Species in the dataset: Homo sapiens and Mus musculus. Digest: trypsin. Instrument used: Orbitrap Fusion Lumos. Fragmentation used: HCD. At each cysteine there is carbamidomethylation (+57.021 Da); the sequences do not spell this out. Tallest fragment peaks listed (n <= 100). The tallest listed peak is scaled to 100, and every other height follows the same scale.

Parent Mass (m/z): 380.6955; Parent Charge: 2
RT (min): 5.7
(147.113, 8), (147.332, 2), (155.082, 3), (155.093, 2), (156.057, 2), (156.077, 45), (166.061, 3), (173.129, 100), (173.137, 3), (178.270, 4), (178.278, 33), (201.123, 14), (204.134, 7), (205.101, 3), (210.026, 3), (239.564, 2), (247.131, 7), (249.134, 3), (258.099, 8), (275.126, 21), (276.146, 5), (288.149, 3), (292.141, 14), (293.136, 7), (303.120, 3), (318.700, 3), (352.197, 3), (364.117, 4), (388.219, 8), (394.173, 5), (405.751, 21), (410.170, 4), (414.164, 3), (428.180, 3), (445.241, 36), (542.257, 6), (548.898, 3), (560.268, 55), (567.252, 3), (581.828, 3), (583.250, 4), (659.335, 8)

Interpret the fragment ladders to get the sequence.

Neutral precursor mass: 759.376 Da, from m/z 380.6955 at charge 2+.

In the y series, reading runs from the C-terminus and begins at water plus a proton (19.018):
y1 147.113: +128.095 = K
y2 204.134: +57.021 = G
y4 388.219: +184.085 = a gap that fits P + S (order open)
y5 445.241: +57.022 = G
y6 560.268: +115.027 = D
y7 659.335: +99.067 = V
Last y -> MH+ (whole peptide): 101.05 = T

Partial sequence: TVDG<gap 184.085>GK.

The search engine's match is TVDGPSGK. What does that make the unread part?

184.085: PS, 184.085 by calculation
The peptide's calculated mass is 759.376 Da.

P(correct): 0.99
Identified fragments:
a2	173.129
y6	560.268
y5	445.241
b2	201.123
y7	659.335
y1	147.113
y4	388.219
y2	204.134
y6-H2O	542.257
int. GP	155.082